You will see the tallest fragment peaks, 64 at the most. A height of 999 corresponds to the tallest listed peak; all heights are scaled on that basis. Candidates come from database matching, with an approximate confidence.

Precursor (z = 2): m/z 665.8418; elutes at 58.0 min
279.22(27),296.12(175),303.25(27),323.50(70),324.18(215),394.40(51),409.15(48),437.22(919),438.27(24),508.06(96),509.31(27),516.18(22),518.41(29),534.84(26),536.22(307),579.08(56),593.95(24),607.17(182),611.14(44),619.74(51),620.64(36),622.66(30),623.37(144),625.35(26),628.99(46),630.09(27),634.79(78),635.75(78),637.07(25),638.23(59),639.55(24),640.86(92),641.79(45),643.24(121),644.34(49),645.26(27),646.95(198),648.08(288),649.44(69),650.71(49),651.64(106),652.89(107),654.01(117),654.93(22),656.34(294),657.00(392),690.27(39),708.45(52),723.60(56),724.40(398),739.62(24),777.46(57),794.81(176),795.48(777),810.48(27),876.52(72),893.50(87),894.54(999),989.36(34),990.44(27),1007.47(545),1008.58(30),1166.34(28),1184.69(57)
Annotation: 894.54 -> y9, 437.22 -> b3, 795.48 -> y8, 1007.47 -> y10, 724.40 -> y7, 657.00 -> prec-H2O²⁺, 536.22 -> b4, 324.18 -> b2, 607.17 -> b5, 296.12 -> a2, 623.37 -> y6, 876.52 -> y9-H2O, 777.46 -> y8-H2O, 708.45 -> b6, 394.40 -> y4, 409.15 -> a3, 690.27 -> b6-H2O, 518.41 -> b4-H2O, 509.31 -> y5, 438.27 -> b3 isotope
What it could be: {"C[+57.0215]YIVATNDAGLK[+6.0201]": 0.99}
Modified residues: carbamidomethylation on C1 and a heavy SILAC label on K12 | Molecular formula: C51[13C]6H93N15O19S | Theoretical neutral mass: 1329.6694 Da | Error: -0.3 ppm | Bonds covered: 7 of 11 | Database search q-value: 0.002 | Organism: Saccharomyces cerevisiae

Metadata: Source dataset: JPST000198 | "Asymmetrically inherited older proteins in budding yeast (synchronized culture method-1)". Sample organism: Saccharomyces cerevisiae. Conditions of this sample: material: daughter cells; treatment: alpha-factor synchronization; time: one cell cycle after G1 release; fraction: fraction 8. The protein sample was treated with trypsin for digestion. Instrument: LTQ Orbitrap. Fragment m/z values are accurate only to about 0.5.